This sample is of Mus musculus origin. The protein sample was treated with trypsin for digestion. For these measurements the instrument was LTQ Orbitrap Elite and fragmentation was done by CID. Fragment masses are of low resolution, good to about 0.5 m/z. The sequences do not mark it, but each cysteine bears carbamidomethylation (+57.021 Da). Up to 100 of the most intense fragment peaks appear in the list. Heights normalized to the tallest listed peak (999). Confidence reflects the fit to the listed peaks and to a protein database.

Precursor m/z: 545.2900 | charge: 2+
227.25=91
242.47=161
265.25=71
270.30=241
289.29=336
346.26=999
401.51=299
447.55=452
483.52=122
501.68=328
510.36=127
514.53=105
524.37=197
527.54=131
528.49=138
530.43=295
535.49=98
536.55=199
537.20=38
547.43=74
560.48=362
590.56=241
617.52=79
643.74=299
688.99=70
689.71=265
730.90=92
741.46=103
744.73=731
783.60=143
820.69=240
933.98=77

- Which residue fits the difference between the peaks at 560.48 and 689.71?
  The gap amounts to 129.23; the matching residue is glutamate (E) at residue mass 129.04.

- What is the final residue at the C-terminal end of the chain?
  Arginine (R).

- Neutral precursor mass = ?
  Subtract 1.00728 from the m/z and multiply the result by 2: 1088.565 Da.

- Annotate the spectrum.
  y3 +GGR (289.29), y4 +G (346.26), y5 +T (447.55), y6 +L (560.48), y7 +E (689.71), y8 +M (820.69), y9 +I (933.98), b2 +(carb)-LI (270.30), b3 +M (401.51), b4 +E (530.43), b5 +L (643.74), b6 +T (744.73), b7-H2O (783.60), a2 (242.47), prec-H2O++ (536.55)

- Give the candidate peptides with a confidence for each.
  (carb)-LIMELTGGGR
Certainty: 0.90